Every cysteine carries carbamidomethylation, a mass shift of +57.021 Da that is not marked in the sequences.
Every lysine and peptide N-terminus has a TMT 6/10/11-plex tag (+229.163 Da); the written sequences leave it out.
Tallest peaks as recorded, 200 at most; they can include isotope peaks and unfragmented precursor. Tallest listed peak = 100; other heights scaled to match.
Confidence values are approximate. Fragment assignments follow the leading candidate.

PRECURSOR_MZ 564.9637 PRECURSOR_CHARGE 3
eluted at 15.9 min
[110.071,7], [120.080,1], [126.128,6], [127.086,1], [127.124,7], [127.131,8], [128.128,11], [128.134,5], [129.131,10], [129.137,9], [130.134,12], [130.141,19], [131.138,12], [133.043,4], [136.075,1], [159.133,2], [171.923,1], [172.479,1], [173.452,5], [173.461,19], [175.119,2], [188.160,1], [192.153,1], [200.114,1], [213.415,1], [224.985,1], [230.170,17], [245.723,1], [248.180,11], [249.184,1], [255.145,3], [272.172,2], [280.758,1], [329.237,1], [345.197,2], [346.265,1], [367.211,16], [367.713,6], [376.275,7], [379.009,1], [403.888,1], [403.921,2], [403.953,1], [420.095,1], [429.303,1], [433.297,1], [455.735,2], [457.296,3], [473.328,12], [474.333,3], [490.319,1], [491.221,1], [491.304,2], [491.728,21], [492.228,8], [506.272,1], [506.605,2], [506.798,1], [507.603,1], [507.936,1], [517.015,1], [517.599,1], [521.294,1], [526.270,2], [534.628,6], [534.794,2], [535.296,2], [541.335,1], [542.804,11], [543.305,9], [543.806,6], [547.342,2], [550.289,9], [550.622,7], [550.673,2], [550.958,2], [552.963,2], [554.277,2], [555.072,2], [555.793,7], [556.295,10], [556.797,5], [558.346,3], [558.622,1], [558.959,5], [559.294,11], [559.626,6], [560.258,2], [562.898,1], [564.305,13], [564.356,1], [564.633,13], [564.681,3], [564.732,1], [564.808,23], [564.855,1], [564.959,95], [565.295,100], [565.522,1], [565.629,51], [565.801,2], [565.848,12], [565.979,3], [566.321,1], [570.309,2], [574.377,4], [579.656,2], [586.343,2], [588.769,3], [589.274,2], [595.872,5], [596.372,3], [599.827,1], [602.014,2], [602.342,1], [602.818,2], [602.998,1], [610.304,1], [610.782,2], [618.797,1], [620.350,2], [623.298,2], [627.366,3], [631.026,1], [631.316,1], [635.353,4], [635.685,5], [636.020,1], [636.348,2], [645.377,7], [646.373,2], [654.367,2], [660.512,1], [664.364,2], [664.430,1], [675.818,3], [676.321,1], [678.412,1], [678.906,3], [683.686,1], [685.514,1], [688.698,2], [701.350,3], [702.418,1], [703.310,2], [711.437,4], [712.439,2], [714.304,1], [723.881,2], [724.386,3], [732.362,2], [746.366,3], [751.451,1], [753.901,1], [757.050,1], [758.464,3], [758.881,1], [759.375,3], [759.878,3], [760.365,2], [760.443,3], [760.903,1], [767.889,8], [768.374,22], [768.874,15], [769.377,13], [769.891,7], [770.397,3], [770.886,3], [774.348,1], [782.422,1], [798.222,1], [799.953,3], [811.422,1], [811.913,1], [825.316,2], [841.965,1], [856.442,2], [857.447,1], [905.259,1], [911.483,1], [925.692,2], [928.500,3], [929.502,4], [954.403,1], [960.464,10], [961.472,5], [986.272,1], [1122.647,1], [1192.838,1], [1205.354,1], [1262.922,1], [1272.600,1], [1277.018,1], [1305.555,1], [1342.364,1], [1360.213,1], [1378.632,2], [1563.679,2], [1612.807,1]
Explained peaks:
130.14,tag reporter
230.17,whole tag
130.13,tag reporter
131.14,tag reporter
473.33,y2
559.29,p-NH3^3
128.13,tag reporter
129.13,tag reporter
129.14,tag reporter
127.13,tag reporter
376.28,y1
110.07,imm(H)
127.12,tag reporter
126.13,tag reporter
559.63,p-NH3^3 M+1
128.13,tag reporter
558.96,p-H2O^3
133.04,imm(C(cam))
711.44,y4
929.50,y6-H2O
574.38,y3
746.37,b4
457.30,b2
675.82,y9^2
558.35,a3
474.33,y2 M+1
610.78,b8^2
554.28,y7^2
560.26,b7^2
586.34,b3
712.44,y4 M+1
429.30,a2
676.32,y9^2 M+1
618.80,y8^2
ID: LNECVDHTPK + a sodium ion in place of a proton (+21.982 Da) (site open) - more likely than not, 75%
Neutral mass: 1691.869 Da

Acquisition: Organism of origin: Homo sapiens. Conditions of this sample: material: sperm from semen; clinical group: normal. The digestion used trypsin. Measured on Orbitrap Fusion (HCD).